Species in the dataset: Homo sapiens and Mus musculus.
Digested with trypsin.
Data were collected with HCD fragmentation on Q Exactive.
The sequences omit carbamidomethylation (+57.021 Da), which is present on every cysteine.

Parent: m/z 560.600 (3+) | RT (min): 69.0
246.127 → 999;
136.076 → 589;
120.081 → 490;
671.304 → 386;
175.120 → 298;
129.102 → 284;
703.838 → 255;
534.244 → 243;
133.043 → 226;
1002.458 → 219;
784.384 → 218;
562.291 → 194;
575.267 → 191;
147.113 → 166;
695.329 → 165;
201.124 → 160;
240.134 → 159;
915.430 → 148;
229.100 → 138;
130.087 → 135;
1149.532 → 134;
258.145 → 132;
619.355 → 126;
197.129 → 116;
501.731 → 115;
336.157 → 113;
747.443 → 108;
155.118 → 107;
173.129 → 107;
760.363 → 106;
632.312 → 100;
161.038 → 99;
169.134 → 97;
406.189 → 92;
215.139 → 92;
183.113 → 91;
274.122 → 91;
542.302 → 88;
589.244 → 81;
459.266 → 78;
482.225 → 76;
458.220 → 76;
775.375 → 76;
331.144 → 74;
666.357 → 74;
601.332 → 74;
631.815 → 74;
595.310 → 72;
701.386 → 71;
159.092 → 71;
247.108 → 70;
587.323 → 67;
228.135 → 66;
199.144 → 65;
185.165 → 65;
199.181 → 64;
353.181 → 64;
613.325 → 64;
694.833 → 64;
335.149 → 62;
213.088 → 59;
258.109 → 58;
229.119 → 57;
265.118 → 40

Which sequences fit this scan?
CLGSLFSMLHQACR
Confidence in the match: 0.99

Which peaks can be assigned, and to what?
120.081 (immonium F), 133.043 (a1), 173.129 (SL-28 internal), 175.120 (y1), 183.113 (SL-18 internal), 201.124 (SL internal), 240.134 (LGS-18 internal), 246.127 (a2), 258.145 (LGS internal), 274.122 (b2), 331.144 (b3), 335.149 (y2), 336.157 (y5^2), 406.189 (y3), 458.220 (y7^2), 501.731 (y8^2), 534.244 (y4), 575.267 (y9^2), 631.815 (y10^2), 632.312 (y10^2 isotope), 671.304 (y5), 694.833 (y12-18^2), 695.329 (y12-17^2), 703.838 (y12^2), 784.384 (y6), 915.430 (y7), 1002.458 (y8), 1149.532 (y9)